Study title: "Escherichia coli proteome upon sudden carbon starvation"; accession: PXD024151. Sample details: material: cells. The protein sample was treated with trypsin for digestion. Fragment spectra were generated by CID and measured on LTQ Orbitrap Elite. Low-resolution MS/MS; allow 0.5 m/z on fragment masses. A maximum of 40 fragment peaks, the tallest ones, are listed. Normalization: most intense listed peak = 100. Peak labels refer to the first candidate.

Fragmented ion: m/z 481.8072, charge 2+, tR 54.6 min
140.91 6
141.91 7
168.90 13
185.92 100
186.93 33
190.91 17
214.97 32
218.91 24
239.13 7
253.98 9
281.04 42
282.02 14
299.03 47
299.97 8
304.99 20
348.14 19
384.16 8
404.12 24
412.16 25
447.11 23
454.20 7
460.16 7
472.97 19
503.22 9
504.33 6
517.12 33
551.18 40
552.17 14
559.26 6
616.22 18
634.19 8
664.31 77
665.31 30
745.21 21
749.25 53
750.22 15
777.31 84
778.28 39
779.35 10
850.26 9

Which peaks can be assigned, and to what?
168.90 = b2-NH3; 185.92 = b2; 281.04 = b3-H2O; 299.03 = b3; 304.99 = y3; 384.16 = a4; 404.12 = y4; 412.16 = b4; 472.97 = parent-H2O^2+; 551.18 = y5; 552.17 = y5 M+1; 559.26 = b5; 664.31 = y6; 665.31 = y6 M+1; 777.31 = y7; 778.28 = y7 M+1

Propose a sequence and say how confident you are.
GKILFVGTK
ID confidence: firm, 99%

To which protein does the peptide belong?
Small ribosomal subunit protein uS2 (rpsB, P0A7V2), residues 65 to 73.

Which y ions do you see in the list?
y3, y4, y5, y6 and y7.

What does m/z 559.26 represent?
That peak, m/z 559.26, is b5: the first 5 residues (GKILF), charge 1+.

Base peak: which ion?
The annotation at m/z 185.92 is b2, which stands for the first 2 residues (GK), charge 1+.